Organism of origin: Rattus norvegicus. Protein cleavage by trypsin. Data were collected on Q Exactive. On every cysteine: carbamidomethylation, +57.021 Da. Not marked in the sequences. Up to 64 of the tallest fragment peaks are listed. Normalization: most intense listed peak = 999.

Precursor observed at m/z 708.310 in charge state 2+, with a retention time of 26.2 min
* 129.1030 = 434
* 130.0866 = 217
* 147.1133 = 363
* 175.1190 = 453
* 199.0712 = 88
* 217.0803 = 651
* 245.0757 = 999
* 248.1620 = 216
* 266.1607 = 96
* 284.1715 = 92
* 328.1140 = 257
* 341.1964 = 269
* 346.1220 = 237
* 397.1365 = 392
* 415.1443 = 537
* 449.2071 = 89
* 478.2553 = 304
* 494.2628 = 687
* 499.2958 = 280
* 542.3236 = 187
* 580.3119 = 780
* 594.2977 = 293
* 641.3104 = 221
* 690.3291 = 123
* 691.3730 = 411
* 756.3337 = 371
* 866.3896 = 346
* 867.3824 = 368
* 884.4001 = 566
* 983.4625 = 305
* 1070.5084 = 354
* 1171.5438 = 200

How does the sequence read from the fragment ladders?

Precursor m/z = 708.310, charge = 2+, neutral mass = 1414.605 Da.

y series, C-terminal end first, starting from the mass of water plus a proton (19.018):
y1 147.1133: +128.0955 = K
y2 284.1715: +137.0582 = H
y3 341.1964: +57.0249 = G
y4 478.2553: +137.0589 = H
y5 641.3104: +163.0551 = Y
y6 756.3337: +115.0233 = D
y7 884.4001: +128.0664 = Q
y8 983.4625: +99.0624 = V
y9 1070.5084: +87.0459 = S
y10 1171.5438: +101.0354 = T
What remains between the final y ion and the whole peptide (MH+)? 244.07 = tentatively D + E, or M(+15.99) + P, order unknown

Beginning at a proton (1.007), read the b ions from the N-terminus:
b2 245.0757: +244.0684 = tentatively D + E, or M(+15.99) + P, order unknown
b3 346.1220: +101.0463 = T

So far the sequence reads <gap 244.0684>TSVQDYHGHK, with masses in place of the unread parts.

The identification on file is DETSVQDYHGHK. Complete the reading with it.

244.0684 = DE (calculated 244.070)
Peptide mass: 1414.611 Da (calculated).

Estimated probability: 99%
Peak labels: 245.0757 = b2+, 217.0803 = a2+, 884.4001 = y7+, 415.1443 = b4-H2O+, 129.1030 = y1-H2O+, 756.3337 = y6+, 867.3824 = y7-NH3+, 147.1133 = y1+, 1070.5084 = y9+, 866.3896 = y7-H2O+, 983.4625 = y8+, 478.2553 = y4+, 341.1964 = y3+, 328.1140 = b3-H2O+, 346.1220 = b3+, 641.3104 = y5+, 130.0866 = y1-NH3+, 1171.5438 = y10+, 266.1607 = y2-H2O+, 284.1715 = y2+